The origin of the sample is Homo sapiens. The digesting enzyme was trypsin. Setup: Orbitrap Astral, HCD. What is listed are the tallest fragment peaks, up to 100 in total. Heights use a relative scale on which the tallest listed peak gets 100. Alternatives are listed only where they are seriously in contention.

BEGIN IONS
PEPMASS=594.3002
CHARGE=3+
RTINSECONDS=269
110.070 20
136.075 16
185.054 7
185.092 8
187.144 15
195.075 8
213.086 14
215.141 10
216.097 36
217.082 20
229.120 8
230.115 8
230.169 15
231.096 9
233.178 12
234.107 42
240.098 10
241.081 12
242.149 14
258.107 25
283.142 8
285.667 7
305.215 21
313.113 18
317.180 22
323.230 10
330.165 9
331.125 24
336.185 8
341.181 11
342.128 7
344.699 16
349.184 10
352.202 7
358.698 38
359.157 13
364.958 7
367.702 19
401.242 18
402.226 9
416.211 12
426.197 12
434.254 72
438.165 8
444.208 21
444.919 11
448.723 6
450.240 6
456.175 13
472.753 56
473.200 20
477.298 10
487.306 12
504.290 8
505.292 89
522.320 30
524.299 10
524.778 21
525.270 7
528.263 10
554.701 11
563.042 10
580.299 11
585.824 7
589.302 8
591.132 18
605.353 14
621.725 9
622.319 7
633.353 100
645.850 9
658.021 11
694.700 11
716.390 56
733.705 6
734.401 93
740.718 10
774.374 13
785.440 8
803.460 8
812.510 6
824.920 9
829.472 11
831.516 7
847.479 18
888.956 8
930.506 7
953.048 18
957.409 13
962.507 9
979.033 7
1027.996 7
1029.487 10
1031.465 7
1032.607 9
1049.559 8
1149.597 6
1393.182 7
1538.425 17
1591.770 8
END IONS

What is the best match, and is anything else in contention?
1. (+304.21)-EAQTLDSQIQETN (secure)

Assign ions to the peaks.
mz,ion
216.10,y2-H2O
217.08,y2-NH3
234.11,y2
305.22,intact tag
313.11,DSQ-H2O internal
330.17,TLD internal
331.13,DSQ internal
359.16,QET internal
434.25,b1
444.21,LDSQ internal
473.20,y4-H2O
477.30,a2
505.29,b2
605.35,a3
633.35,b3
716.39,b4-H2O
734.40,b4
829.47,b5-H2O
847.48,b5
962.51,b6
1029.49,y9-H2O

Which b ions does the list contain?
b1, b2, b3, b4, b5 and b6.

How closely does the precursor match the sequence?
Theoretical m/z = 594.3010, thus error = -1.3 ppm.

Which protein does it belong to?
Isoform 5 of Microtubule-associated protein 4 (MAP4, P27816-5), residues 797 to 809.